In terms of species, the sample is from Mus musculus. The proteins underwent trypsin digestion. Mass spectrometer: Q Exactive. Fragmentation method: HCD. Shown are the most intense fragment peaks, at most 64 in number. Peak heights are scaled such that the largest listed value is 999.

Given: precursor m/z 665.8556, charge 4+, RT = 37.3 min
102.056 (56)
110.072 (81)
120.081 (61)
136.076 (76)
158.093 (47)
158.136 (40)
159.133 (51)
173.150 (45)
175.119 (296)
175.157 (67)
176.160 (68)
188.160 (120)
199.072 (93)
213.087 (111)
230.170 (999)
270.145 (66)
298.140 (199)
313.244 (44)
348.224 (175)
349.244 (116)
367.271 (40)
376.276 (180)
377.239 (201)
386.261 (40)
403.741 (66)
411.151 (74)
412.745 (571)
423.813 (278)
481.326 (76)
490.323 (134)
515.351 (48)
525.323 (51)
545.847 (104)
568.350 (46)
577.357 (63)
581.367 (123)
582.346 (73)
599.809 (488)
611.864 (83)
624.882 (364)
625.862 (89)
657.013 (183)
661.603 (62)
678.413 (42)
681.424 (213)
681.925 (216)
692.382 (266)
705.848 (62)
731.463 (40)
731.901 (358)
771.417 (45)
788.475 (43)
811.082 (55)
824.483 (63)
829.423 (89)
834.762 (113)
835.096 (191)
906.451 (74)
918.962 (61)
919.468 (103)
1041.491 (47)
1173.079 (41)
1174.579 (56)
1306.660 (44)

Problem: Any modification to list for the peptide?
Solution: Yes, report a TMT 6/10/11-plex tag on the N-terminus, a TMT 6/10/11-plex tag on K5, carbamidomethylation on C11 and a TMT 6/10/11-plex tag on K15.

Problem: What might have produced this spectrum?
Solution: (tmt)-FLSDK(tmt)NSPDVC(cam)DEYK(tmt)R
Reliability: 0.99
Alternatives: none

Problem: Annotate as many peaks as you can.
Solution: 230.170 whole tag, 412.745 y4++, 599.809 y7++, 731.901 b9++, 175.119 y1+, 692.382 b4+, 377.239 b1+, 657.013 y12+++, 348.224 y3++, 490.323 b2+, 349.244 a1+, 213.087 internal PD, 919.468 b12++ iso1, 625.862 b7++, 136.076 imm. Y, 582.346 b6++, 403.741 y4-H2O++, 577.357 b3+, 824.483 y4+, 661.603 precursor-NH3++++, 705.848 y9++, 918.962 b12++, 120.081 imm. F, 102.056 imm. E, 525.323 b5++, 515.351 y2-NH3+, 158.093 y1-NH3+, 678.413 y3-NH3+

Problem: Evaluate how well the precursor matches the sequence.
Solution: The expected m/z is 665.8544, making the error +1.8 ppm.

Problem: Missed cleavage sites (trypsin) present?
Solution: The missed-cleavage count is 2, with no cut after K5 and K15.

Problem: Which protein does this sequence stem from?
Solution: Ankyrin repeat domain-containing protein 1 (Ankrd1, Q9CR42), residues 139 to 154.

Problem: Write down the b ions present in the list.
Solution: b1, b2, b3, b4, b5, b6, b7, b9 and b12.